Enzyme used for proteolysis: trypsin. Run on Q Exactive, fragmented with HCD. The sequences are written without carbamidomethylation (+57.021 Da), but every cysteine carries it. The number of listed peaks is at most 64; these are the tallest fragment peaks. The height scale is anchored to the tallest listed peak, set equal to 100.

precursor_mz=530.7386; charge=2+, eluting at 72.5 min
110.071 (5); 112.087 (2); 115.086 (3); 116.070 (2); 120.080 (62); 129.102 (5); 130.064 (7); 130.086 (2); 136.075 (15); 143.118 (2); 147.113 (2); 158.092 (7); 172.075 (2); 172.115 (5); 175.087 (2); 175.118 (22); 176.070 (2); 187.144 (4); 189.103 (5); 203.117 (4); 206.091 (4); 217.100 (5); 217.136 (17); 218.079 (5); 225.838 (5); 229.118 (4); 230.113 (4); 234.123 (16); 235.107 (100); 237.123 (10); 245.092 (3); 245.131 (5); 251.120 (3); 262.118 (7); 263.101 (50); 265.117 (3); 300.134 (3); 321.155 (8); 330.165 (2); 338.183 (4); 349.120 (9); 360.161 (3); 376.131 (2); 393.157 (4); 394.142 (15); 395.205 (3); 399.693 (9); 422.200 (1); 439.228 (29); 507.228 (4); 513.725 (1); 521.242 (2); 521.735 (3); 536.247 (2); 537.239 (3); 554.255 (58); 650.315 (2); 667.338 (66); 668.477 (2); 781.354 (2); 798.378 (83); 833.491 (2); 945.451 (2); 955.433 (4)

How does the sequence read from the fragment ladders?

From precursor m/z 530.7386 and charge 2+, the neutral mass comes to 1059.463 Da.

Series: y; read from: C-terminus; start: water plus a proton (19.018):
y1 175.118: +156.100 = R
y2 338.183: +163.065 = Y
y3 439.228: +101.045 = T
y4 554.255: +115.027 = D
y5 667.338: +113.083 = L/I
y6 798.378: +131.040 = M
y7 945.451: +147.073 = F
Subtract the last y ion from the whole peptide (MH+): 115.02 = a gap consistent with D

The b series is read from the N-terminus and starts from a proton (1.007):
b2 263.101: +262.094 = a gap consistent with D + F, or M + M
b3 394.142: +131.041 = M
b4 507.228: +113.086 = L/I

Partial sequence: {115.02}FMLDTYR. L stands for leucine or isoleucine, which have the same mass.

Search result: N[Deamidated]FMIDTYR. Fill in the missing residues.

115.02 = N[Deamidated] (calculated 115.027)
The peptide's calculated mass is 1059.470 Da.

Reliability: 99%
Explained peaks: 112.087: Imm-R-NH3, 120.080: Imm-F, 136.075: Imm-Y, 158.092: y1-NH3, 175.118: y1, 217.136: internal-MI-CO, 229.118: internal-ID, 235.107: a2, 237.123: internal-TY-CO, 245.092: b2-H2O, 245.131: internal-MI, 263.101: b2, 265.117: internal-TY, 321.155: y2-NH3, 330.165: internal-IDT, 338.183: y2, 376.131: b3-H2O, 394.142: b3, 399.693: y6++, 422.200: y3-NH3, 439.228: y3, 507.228: b4, 521.735: precursor-H2O++, 536.247: y4-H2O, 554.255: y4, 650.315: y5-NH3, 667.338: y5, 781.354: y6-NH3, 798.378: y6, 945.451: y7